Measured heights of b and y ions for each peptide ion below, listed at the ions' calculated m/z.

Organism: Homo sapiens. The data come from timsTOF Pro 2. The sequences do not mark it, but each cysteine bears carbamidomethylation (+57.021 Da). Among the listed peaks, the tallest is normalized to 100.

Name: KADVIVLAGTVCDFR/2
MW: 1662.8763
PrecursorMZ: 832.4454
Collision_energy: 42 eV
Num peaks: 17
322.187 88 y2
414.235 100 b4
527.319 48 b5
597.245 48 y4
626.387 85 b6
739.471 57 b7
797.361 70 y6
810.508 88 b8
854.383 67 y7
867.530 77 b9
925.420 76 y8
968.578 65 b10
1038.504 55 y9
1067.646 48 b11
1137.572 62 y10
1250.656 59 y11
1349.725 23 y12

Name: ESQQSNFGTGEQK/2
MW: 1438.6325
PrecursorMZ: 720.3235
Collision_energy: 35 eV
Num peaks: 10
404.214 74 y3
461.235 66 y4
562.283 100 y5
619.305 45 y6
766.373 52 y7
821.342 54 b7
880.416 27 y8
967.448 30 y9
1095.506 34 y10
1165.476 16 b11

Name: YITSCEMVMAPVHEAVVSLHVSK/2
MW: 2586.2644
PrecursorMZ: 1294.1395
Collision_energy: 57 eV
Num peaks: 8
465.234 100 b4
583.356 38 y5
670.388 64 y6
769.457 78 y7
885.348 55 b7
984.417 73 b8
1186.494 42 b10
1603.862 28 y15